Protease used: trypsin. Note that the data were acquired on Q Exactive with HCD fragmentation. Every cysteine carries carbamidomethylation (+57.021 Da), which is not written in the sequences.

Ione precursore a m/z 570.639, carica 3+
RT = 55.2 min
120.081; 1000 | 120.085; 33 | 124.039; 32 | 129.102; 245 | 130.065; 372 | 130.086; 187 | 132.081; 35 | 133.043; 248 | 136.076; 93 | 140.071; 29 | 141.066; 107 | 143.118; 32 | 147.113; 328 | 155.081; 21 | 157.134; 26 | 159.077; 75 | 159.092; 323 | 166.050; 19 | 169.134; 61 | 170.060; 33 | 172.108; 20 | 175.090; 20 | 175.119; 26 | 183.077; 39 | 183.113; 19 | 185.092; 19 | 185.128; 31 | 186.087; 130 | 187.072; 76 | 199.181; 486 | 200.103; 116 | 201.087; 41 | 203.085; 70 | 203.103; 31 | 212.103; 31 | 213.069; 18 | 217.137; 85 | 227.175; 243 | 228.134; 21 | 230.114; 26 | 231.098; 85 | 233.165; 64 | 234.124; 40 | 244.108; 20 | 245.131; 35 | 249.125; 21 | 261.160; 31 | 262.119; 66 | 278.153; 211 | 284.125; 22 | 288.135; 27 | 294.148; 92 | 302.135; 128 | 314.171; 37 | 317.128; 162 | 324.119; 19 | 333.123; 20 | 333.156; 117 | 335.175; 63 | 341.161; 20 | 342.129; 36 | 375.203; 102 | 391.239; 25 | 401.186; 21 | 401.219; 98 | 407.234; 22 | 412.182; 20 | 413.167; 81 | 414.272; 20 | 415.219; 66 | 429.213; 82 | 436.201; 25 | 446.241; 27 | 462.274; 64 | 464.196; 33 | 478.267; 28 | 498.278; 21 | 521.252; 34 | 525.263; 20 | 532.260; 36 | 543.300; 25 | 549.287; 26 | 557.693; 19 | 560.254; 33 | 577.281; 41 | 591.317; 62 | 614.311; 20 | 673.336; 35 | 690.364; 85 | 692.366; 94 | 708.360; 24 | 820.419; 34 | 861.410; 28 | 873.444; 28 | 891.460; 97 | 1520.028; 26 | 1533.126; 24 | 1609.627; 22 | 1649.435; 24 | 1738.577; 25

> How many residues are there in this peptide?
Length: 15 residues.

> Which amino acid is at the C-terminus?
It is lysine (K).

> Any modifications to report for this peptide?
Yes. On the peptide: oxidation on M3.

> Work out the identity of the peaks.
m/z 147.113: y_1 +K
m/z 278.153: y_2 +M
m/z 391.239: y_3 +L
m/z 462.274: y_4 +A
m/z 591.317: y_5 +E
m/z 692.366: y_6 +T
m/z 820.419: y_7 +Q
m/z 891.460: y_8 +A
m/z 227.175: b_2 +IL
m/z 129.102: y_1-H2O
m/z 130.086: y_1-NH3
m/z 199.181: a_2
m/z 284.125: internal TEA-H2O
m/z 302.135: internal TEA
m/z 314.171: internal EAL
m/z 333.123: internal M(ox)AN
m/z 333.156: internal ANF
m/z 375.203: internal NFL
m/z 415.219: internal TEAL
m/z 446.241: internal ANFL
m/z 120.081: imm. F

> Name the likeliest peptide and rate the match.
1. ILM(ox)ANFLAQTEALMK [99%]

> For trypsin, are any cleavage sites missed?
Missed sites: 0.